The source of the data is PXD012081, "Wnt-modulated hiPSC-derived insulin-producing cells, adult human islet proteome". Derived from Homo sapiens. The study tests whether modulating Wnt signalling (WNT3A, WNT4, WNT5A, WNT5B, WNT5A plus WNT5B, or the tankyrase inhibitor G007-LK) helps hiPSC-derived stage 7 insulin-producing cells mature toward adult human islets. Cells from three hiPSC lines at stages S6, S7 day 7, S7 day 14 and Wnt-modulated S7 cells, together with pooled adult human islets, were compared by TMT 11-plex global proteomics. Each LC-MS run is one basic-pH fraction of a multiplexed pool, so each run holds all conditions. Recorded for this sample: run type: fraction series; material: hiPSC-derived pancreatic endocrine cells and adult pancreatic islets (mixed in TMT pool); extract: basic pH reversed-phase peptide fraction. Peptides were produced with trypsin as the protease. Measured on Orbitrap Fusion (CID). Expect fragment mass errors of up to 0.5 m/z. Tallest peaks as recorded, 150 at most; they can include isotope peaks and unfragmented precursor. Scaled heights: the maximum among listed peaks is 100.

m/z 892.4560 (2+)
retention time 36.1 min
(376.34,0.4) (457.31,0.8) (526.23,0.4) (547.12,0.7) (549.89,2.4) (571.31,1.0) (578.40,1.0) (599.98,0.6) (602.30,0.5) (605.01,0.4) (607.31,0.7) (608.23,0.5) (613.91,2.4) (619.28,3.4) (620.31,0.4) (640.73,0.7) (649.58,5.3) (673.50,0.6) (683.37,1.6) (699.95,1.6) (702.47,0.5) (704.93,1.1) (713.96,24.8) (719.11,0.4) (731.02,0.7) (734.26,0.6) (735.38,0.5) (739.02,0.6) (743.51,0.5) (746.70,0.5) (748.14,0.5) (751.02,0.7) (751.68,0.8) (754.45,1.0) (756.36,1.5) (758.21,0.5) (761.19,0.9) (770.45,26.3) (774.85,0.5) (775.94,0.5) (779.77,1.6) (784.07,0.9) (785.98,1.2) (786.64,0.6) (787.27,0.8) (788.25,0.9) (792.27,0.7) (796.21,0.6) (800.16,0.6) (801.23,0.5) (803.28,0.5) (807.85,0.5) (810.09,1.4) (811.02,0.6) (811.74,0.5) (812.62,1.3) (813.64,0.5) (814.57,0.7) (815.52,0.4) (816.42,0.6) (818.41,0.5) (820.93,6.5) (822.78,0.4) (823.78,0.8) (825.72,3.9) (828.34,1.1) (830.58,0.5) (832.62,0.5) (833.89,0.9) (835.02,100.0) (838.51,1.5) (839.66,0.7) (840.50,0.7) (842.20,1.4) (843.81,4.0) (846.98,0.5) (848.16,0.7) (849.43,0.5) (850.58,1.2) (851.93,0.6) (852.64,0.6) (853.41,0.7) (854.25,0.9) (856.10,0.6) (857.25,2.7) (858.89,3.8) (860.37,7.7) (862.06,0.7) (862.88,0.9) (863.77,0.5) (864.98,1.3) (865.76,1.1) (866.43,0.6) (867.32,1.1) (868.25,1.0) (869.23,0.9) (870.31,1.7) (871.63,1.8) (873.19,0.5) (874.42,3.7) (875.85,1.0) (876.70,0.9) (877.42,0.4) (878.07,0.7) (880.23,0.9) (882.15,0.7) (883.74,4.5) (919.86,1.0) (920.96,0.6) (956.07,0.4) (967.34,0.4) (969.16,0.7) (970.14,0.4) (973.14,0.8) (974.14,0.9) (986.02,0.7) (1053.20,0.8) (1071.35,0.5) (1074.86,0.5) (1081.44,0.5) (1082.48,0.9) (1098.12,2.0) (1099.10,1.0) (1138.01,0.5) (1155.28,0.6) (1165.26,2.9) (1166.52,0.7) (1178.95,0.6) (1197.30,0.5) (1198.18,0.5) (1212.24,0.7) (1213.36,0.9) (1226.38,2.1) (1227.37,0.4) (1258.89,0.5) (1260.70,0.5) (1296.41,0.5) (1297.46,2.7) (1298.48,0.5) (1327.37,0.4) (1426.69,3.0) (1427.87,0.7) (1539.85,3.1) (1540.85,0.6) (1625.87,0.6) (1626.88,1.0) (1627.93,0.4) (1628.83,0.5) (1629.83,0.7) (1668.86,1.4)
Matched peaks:
- 835.02: b15++
- 770.45: b14++
- 713.96: b13++
- 649.58: b12++
- 1539.85: b14
- 1426.69: b13
- 1297.46: b12
- 613.91: b11++
- 549.89: b9++
- 1226.38: b11
- 1427.87: b13 iso1
- 1540.85: b14 iso1
- 1298.48: b12 iso1
- 1227.37: b11 iso1
Match: [+229.1629]-ARPEAAGSEGAAELEP - firm
Chemical formula: C72[13C]4H123N20[15N]O28
Monoisotopic mass: 1782.8951 Da
Error: +1.3 ppm
Bonds covered: 6 of 15
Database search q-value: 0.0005
Protein: Ski oncogene (SKI, P12755)
Position in protein: 713-728
Precursor neutral mass: 1782.897 Da